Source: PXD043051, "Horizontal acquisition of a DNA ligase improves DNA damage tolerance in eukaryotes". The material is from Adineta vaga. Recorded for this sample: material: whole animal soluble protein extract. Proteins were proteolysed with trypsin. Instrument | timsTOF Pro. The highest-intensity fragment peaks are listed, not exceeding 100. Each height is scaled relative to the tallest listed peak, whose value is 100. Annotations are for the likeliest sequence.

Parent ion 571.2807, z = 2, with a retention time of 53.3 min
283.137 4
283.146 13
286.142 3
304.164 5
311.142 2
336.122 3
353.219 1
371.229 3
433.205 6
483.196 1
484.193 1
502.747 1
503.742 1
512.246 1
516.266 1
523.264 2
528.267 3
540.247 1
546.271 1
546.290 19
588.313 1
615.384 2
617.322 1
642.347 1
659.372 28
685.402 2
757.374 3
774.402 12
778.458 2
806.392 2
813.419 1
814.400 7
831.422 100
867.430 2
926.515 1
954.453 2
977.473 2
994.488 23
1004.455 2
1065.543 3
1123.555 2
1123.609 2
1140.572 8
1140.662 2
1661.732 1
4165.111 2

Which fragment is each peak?
y2 +ER: 304.164
y3 +E: 433.205
y4 +L: 546.290
y5 +L: 659.372
y6 +D: 774.402
y7 +G: 831.422
y8 +Y: 994.488
b2 +FY: 311.142
b4 +GD: 483.196
y5-NH3: 642.347
y6-NH3: 757.374
y7-H2O: 813.419
y7-NH3: 814.400
y8-NH3: 977.473
a2: 283.146
int GDL: 286.142
int YGD: 336.122

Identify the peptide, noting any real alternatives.
FYGDLLEER (very high, 99%)

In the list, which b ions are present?
b2 and b4.